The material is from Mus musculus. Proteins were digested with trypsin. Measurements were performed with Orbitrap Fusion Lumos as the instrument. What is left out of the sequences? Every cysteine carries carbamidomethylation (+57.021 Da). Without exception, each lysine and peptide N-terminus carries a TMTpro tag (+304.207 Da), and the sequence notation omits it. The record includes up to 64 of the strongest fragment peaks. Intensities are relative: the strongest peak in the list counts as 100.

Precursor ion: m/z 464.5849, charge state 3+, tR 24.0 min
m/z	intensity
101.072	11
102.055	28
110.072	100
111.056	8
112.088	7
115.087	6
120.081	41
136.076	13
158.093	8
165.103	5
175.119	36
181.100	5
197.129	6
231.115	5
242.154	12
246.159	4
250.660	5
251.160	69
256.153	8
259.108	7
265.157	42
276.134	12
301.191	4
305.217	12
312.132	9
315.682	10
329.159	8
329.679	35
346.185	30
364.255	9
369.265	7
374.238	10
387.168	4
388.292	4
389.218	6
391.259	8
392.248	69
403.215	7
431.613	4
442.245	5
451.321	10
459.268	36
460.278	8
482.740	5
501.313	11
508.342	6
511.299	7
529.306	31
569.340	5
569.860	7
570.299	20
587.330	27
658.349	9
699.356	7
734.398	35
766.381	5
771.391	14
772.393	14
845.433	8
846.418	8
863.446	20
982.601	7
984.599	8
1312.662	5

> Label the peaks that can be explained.
y1+ 175.119; y3+ 346.185; y4+ 459.268; y5+ 587.330; y6+ 734.398; y7+ 863.446; b1+ 392.248; b2+ 529.306; b2++ 265.157; b3+ 658.349; b3++ 329.679; b4++ 403.215; y1-NH3+ 158.093; y3-NH3+ 329.159; y4-NH3+ 442.245; y5-NH3+ 570.299; y7-H2O+ 845.433; y7-NH3+ 846.418; b2-H2O+ 511.299; b2-H2O++ 256.153; a1+ 364.255; a2+ 501.313; int(FQ) 276.134; int(FQL) 389.218; imm. Q 101.072; imm. E 102.055; imm. H 110.072; imm. R-NH3 112.088; imm. F 120.081; tag ion 305.217

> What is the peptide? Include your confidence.
SHEFQLGNR, probability 99%

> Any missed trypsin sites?
No missed sites.

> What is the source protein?
Kinase suppressor of Ras 2 (Ksr2, Q3UVC0), residues 314 to 322.

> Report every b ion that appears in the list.
b1, b2, b3 and b4.

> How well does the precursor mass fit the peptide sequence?
The calculated m/z is 464.5832, so the error is +3.6 ppm.